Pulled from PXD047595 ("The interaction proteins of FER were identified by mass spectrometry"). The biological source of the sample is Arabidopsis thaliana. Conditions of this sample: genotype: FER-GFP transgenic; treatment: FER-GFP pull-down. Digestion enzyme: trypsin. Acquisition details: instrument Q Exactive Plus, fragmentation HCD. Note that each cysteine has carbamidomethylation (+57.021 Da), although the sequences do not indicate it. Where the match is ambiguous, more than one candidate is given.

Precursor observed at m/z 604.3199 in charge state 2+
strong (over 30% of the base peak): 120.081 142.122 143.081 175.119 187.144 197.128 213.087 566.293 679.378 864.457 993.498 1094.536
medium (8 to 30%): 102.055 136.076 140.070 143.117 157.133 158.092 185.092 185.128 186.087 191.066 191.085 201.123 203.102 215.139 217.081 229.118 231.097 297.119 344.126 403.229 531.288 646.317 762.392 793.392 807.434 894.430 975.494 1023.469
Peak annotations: immonium E (102.055); immonium Y (136.076); y1-NH3 (158.092); y1 (175.119); int. GQ (186.087); a2 (187.144); b2-H2O (197.128); int. ID-CO (201.123); int. TE-CO (203.102); int. TE-H2O (213.087); b2 (215.139); int. ID (229.118); int. TE (231.097); y3 (403.229); y4 (566.293); y5 (679.378); y6 (807.434); y7 (864.457); y8-H2O (975.494); y8 (993.498); y9 (1094.536)
Assignment: ITEGQIYIDR [99%]
Modified residues: none | Precursor error: +0.7 ppm | Explained intensity: 65% | Bond coverage: 8 of 9 | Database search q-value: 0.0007